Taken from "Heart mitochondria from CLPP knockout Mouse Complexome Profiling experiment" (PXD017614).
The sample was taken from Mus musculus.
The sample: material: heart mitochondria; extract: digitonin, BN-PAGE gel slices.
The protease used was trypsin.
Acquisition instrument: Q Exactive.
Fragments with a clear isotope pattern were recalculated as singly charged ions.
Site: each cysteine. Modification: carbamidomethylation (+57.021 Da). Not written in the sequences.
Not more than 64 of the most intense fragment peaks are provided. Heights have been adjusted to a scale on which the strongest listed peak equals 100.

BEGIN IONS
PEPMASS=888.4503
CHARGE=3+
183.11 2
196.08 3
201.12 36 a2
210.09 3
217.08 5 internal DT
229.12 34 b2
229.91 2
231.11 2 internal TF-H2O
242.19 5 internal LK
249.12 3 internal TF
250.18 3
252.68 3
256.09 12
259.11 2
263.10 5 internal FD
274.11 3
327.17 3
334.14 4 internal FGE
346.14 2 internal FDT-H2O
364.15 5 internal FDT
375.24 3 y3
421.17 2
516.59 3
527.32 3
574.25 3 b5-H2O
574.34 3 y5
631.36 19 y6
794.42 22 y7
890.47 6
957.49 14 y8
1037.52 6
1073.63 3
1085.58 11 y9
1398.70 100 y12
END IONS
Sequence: VEFDTFGELKVPTDKYYGAQTVR (0.90)
Molecular formula: C122H183N29O38
Theoretical neutral mass: 2662.3279 Da
Intensity explained: 82%
Backbone bonds with an ion: 8 of 22
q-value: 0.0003
Protein: Fumarate hydratase, mitochondrial (Fh, P97807)
Location: 49-71
Species: Mus musculus
Residues whose order the peaks leave open: V1-E2, F3-V11, P12-D14, A19-Q20, T21-R23